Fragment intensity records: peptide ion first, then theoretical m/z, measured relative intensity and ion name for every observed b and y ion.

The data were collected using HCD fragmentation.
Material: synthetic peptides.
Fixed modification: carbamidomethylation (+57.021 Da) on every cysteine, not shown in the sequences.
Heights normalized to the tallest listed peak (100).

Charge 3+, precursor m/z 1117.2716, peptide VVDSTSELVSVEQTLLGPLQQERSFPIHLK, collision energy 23
147.113 1 y1
199.144 2 b2
314.171 1 b3
397.256 1 y3
589.283 1 b6
718.325 1 b7
796.949 1 y13^2
825.460 5 y14^2
831.409 3 b8
882.002 2 y15^2
930.478 2 b9
938.544 1 y16^2
989.068 1 y17^2
1053.097 1 y18^2
1117.618 100 y19^2
1167.152 3 y20^2
1210.668 10 y21^2
1260.203 4 y22^2
1298.677 1 b24^2
1316.745 3 y23^2
1381.266 1 y24^2
1382.754 1 y11
1424.782 3 y25^2
1474.727 1 b14
1475.306 1 y26^2
1518.822 1 y27^2
1576.335 1 y28^2
1700.895 1 b16

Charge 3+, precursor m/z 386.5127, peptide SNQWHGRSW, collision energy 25
202.082 30 b2
205.097 17 y1
292.129 4 y2
321.659 51 y5^2
414.699 46 y6^2
433.704 3 b7^2
448.230 7 y3
478.728 37 y7^2
505.252 90 y4
535.749 100 y8^2
642.311 73 y5
828.390 18 y6

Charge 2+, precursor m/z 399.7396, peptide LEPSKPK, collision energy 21
147.113 43 y1
243.134 16 b2
244.166 9 y2
278.676 35 y5^2
343.198 22 y6^2
372.261 6 y3
556.345 100 y5
652.366 10 b6
685.388 20 y6

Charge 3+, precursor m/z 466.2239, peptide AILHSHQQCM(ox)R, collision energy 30
175.119 30 y1
185.128 54 b2
369.655 6 y5^2
438.184 5 y6^2
458.243 8 b8^2
481.700 39 y7^2
550.230 72 y8^2
606.772 100 y9^2
610.244 20 y4
659.362 5 b6
663.314 6 y10^2
738.302 26 y5
787.421 5 b7
875.361 18 y6
962.393 38 y7

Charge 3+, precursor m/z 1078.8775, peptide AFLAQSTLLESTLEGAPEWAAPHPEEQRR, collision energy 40
175.119 49 y1
219.113 100 b2
332.197 45 b3
403.234 8 b4
407.712 9 y6^2
459.279 12 y3
524.768 10 y8^2
560.286 7 y9^2
588.321 10 y4
688.845 10 y11^2
801.892 13 y13^2
814.417 11 y6
837.411 5 y14^2
865.922 21 y15^2
986.985 3 y17^2
1037.509 4 y18^2
1048.528 6 y8
1081.025 9 y19^2
1119.565 5 y9
1145.546 6 y20^2
1190.603 4 y10
1258.630 4 y22^2
1259.634 8 b24^2
1452.706 9 b27^2

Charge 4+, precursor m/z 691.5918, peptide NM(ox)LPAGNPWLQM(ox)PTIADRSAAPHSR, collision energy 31
175.119 6 y1
262.086 53 b2
262.151 2 y2
375.170 24 b3
441.239 8 y8^2
460.244 7 y13^3
472.222 1 b4
496.263 3 y4
498.752 1 y9^2
509.256 3 y14^3
534.271 5 y10^2
543.260 4 b5
551.942 4 y15^3
567.300 2 y5
589.637 3 y16^3
590.813 3 y11^2
600.281 4 b6
641.337 7 y12^2
684.014 30 y18^3
689.863 100 y13^2
714.324 40 b7
725.369 2 y7
763.381 36 y14^2
797.066 13 y22^3
811.377 10 b8
827.410 57 y15^2
834.761 3 y23^3
883.952 42 y16^2
976.992 5 y17^2
997.456 7 b9
1025.518 11 y18^2
1082.539 2 y19^2

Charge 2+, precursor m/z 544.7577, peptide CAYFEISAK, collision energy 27
147.113 6 y1
218.150 4 y2
232.075 57 b2
305.182 17 y3
347.692 2 y6^2
395.138 27 b3
418.266 14 y4
429.224 5 y7^2
542.207 2 b4
547.309 21 y5
671.249 3 b5
694.377 56 y6
784.333 1 b6
857.440 100 y7
928.477 17 y8

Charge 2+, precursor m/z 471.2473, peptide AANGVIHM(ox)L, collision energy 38
132.102 5 y1
143.081 56 b2
257.124 4 b3
265.144 1 y4^2
279.137 48 y2
314.146 10 b4
314.678 1 y5^2
343.189 1 y6^2
413.214 1 b5
416.196 100 y3
529.280 40 y4
628.349 4 y5
685.370 14 y6
799.413 5 y7
810.393 1 b8

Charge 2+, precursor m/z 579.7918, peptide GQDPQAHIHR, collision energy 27
175.119 11 y1
186.087 10 b2
301.114 11 b3
312.178 14 y2
425.262 6 y3
429.738 100 y7^2
487.252 18 y8^2
526.226 3 b5
562.321 4 y4
597.263 5 b6
633.358 8 y5
734.322 4 b7
761.417 3 y6
847.406 9 b8
858.469 21 y7
973.496 8 y8
984.465 5 b9

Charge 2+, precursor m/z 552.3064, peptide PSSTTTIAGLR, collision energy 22
175.119 7 y1
185.092 56 b2
272.124 14 b3
288.203 2 y2
345.224 20 y3
373.172 21 b4
416.262 30 y4
460.264 2 y9^2
474.219 13 b5
529.346 22 y5
575.267 8 b6
630.393 42 y6
688.351 7 b7
731.441 48 y7
759.388 7 b8
832.489 28 y8
919.521 100 y9
929.494 1 b10
1006.553 59 y10

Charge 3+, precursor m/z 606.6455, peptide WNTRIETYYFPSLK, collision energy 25
147.113 12 y1
222.644 2 y4^2
260.197 7 y2
296.179 6 y5^2
301.130 7 b2
336.185 1 b5^2
347.229 4 y3
377.710 9 y6^2
400.706 7 b6^2
444.282 60 y4
451.230 8 b7^2
459.242 7 y7^2
509.766 7 y8^2
532.762 7 b8^2
558.278 3 b4
574.287 1 y9^2
591.350 55 y5
614.293 1 b9^2
671.362 3 b5
687.828 1 b10^2
708.880 5 y11^2
754.413 75 y6
759.404 69 y12^2
800.405 12 b6
816.425 100 y13^2
836.412 5 b13^2
901.453 20 b7
917.477 20 y7
1018.524 16 y8
1064.516 11 b8
1147.567 1 y9
1227.579 5 b9
1260.651 1 y10

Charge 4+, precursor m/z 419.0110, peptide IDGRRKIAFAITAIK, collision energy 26
147.113 16 y1
166.121 1 y3^2
216.644 5 y4^2
229.118 1 b2
260.197 11 y2
273.186 2 y5^2
331.234 12 y3
353.214 2 b9^3
376.893 7 b10^3
414.587 1 b11^3
432.282 53 y4
448.270 1 b12^3
455.783 2 b8^2
482.309 1 y13^3
520.651 2 y14^3
529.317 8 b9^2
545.366 8 y5
564.835 100 b10^2
616.398 2 y11^2
616.403 2 y6
621.378 14 b11^2
671.901 1 b12^2
707.420 1 b13^2

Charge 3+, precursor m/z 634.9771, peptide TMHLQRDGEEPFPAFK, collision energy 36
147.113 66 y1
233.095 3 b2
294.181 88 y2
353.700 2 y6^2
365.218 15 y3
370.154 48 b3
462.271 100 y4
534.748 14 b9^2
599.269 69 b10^2
609.340 10 y5
646.817 4 y11^2
647.796 51 b11^2
706.392 27 y6
710.846 22 y12^2
721.330 26 b12^2
767.388 43 y13^2
767.398 43 b6
835.435 3 y7
835.918 26 y14^2
882.425 3 b7
1068.489 11 b9
1197.532 22 b10
1441.653 7 b12

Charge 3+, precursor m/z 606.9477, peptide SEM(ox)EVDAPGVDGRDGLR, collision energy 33
175.119 8 y1
217.082 14 b2
288.203 1 y2
337.191 31 y6^2
345.224 20 y3
364.117 9 b3
394.704 3 y7^2
460.251 3 y4
472.749 4 y9^2
493.160 9 b4
521.275 48 y10^2
556.794 100 y11^2
614.307 85 y12^2
663.842 48 y13^2
673.374 5 y6
728.363 42 y14^2
801.881 13 y15^2